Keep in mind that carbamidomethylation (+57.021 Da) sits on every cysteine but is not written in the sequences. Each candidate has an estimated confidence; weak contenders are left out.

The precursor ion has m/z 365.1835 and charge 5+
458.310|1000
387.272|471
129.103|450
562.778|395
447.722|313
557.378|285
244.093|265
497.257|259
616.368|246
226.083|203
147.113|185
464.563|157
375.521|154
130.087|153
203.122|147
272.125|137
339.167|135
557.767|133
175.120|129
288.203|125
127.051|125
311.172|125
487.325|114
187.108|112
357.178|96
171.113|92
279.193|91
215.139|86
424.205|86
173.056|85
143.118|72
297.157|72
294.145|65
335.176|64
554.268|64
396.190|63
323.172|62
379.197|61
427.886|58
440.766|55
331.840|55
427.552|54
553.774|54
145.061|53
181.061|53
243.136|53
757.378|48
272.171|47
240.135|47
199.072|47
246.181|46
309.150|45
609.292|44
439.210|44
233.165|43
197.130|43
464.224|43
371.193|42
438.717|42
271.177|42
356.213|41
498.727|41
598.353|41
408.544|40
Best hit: ENLGQGVMVHRHEGMK, probability 0.99
Modifications: none
Chemical formula: C75H124N26O23S2
Precursor mass error: +2.0 ppm
Matched intensity: 41%
Bond coverage: 11 of 15
Protein match: Epoxide hydrolase 1 (Ephx1, Q9D379)
Residues: 376-391
Observed mass: 1820.881 Da
Annotated peaks: [(147.113, "y1"), (335.176, "y3"), (464.224, "y4"), (757.378, "y6"), (379.197, "y6 2+"), (447.722, "y7 2+"), (497.257, "y8 2+"), (331.840, "y8 3+"), (562.778, "y9 2+"), (375.521, "y9 3+"), (408.544, "y10 3+"), (427.552, "y11 3+"), (244.093, "b2"), (357.178, "b3"), (129.103, "y1-H2O"), (130.087, "y1-NH3"), (438.717, "y7-H2O 2+"), (439.210, "y7-NH3 2+"), (553.774, "y9-H2O 2+"), (554.268, "y9-NH3 2+"), (226.083, "b2-H2O"), (339.167, "b3-H2O"), (396.190, "b4-H2O"), (427.886, "y11 3+ isotope")]

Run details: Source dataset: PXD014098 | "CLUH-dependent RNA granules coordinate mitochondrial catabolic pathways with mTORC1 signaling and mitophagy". organism=Mus musculus. Sample details: material: primary hepatocytes; genotype: liver-specific Cluh knockout. Protease for the digest: trypsin. MS2 spectra: HCD, acquired on Q Exactive.